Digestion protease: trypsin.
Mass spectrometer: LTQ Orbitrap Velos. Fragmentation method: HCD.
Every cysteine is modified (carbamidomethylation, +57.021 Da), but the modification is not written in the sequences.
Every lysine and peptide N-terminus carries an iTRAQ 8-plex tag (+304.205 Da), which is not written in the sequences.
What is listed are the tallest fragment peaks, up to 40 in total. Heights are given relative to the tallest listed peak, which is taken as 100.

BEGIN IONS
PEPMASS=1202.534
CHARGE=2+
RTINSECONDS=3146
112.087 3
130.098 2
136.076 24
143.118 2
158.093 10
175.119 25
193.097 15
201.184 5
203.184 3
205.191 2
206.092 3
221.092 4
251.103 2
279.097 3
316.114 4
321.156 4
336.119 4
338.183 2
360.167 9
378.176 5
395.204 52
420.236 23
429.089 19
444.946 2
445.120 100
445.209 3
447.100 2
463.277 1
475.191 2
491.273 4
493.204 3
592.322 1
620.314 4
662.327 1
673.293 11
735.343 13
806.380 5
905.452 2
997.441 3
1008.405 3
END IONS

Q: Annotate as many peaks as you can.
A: 112.087: Imm-R-NH3; 136.076: Imm-Y; 158.093: y(1)-NH3; 175.119: y(1); 193.097: YG-CO internal; 221.092: YG internal; 251.103: YD-CO internal; 279.097: YD internal; 316.114: AED internal; 321.156: y(2)-NH3; 336.119: DGY internal; 338.183: y(2); 378.176: y(3)-NH3; 395.204: y(3); 420.236: b(1); 463.277: a(2); 491.273: b(2); 493.204: y(4)-NH3; 592.322: a(3); 620.314: b(3); 673.293: y(5); 735.343: b(4); 806.380: b(5); 905.452: b(6); 1008.405: y(8)

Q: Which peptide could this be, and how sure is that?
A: DAEDAVYGRDGYDYDGYR [99%]

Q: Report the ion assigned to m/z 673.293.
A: The ion observed at m/z 673.293 is y(5). It represents the last 5 residues (YDGYR), charge 1+.